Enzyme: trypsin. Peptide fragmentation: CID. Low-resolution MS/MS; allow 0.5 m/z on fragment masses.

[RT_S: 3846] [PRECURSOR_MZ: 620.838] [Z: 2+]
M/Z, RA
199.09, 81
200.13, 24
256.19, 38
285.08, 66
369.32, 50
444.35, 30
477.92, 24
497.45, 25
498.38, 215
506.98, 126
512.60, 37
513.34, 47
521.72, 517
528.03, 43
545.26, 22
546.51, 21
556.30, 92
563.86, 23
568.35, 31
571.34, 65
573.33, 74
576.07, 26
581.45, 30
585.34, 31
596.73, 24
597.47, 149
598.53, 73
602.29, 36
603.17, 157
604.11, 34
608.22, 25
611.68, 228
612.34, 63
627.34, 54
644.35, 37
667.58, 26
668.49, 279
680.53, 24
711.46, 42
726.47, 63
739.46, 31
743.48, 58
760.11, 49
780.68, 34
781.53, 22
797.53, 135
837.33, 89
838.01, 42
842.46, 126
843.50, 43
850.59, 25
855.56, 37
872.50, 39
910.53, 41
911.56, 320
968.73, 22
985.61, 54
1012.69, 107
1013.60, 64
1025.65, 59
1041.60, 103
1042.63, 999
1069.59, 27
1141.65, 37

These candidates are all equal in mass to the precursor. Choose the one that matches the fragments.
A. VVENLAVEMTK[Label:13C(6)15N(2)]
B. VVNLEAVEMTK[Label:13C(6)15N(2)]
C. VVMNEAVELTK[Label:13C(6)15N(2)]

C: VVMNEAVELTK[Label:13C(6)15N(2)]. Matched fragment ions of the b and y series: 7 for A, 7 for B and 18 for C.

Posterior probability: 99%
Peak identities: 256.19: y2 | 369.32: y3 | 498.38: y4 | 597.47: y5 | 668.49: y6 | 797.53: y7 | 911.56: y8 | 1042.63: y9 | 521.72: y9²⁺ | 1141.65: y10 | 571.34: y10²⁺ | 199.09: b2 | 444.35: b4 | 573.33: b5 | 644.35: b6 | 743.48: b7 | 872.50: b8 | 985.61: b9 | 1025.65: y9-NH3 | 556.30: b5-NH3 | 627.34: b6-NH3 | 726.47: b7-NH3 | 855.56: b8-NH3 | 1069.59: b10-NH3 | 611.68: precursor-H2O²⁺ | 598.53: y5+i